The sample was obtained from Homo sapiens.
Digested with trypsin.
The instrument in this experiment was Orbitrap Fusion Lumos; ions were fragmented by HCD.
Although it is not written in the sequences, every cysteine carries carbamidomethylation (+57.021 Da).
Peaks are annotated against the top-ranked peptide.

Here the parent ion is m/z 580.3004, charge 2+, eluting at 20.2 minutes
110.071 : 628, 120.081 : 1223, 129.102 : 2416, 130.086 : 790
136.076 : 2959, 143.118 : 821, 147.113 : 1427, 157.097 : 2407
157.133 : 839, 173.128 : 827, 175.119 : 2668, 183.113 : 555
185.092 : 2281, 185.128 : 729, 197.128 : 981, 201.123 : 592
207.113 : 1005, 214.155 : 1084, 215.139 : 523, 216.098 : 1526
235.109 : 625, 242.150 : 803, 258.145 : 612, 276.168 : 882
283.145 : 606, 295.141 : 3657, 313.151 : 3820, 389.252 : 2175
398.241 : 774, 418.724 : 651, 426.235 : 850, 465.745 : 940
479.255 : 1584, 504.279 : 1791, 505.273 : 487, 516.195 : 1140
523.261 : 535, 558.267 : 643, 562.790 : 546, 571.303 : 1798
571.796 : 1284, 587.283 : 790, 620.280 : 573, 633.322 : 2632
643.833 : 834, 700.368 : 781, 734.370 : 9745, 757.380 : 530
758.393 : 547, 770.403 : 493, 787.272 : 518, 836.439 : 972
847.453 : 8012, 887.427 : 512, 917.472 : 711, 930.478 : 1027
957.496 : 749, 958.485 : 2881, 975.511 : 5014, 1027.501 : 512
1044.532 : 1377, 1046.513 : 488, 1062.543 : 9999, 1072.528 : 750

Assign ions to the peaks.
175.119: y1 +R
276.168: y2 +T
389.252: y3 +I
504.279: y4 +D
633.322: y5 +E
734.370: y6 +T
847.453: y7 +L
975.511: y8 +Q
1062.543: y9 +S
185.092: b2 +PS
313.151: b3 +Q
426.235: b4 +L
957.496: y8-H2O
958.485: y8-NH3
479.255: y8-H2O^2
1044.532: y9-H2O
523.261: y9-NH3^2
295.141: b3-H2O
157.097: a2
398.241: a4
571.303: p-H2O^2
197.128: int. LT-H2O
214.155: int. QL-CO
215.139: int. LT
216.098: int. SQ
242.150: int. QL

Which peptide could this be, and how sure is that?
PSQLTEDITR (0.99)

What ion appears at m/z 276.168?
The ion at m/z 276.168 is y2, corresponding to the last 2 residues (TR), charge 1+.

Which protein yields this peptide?
Band 4.1-like protein 2 (EPB41L2, O43491), residues 301 to 310.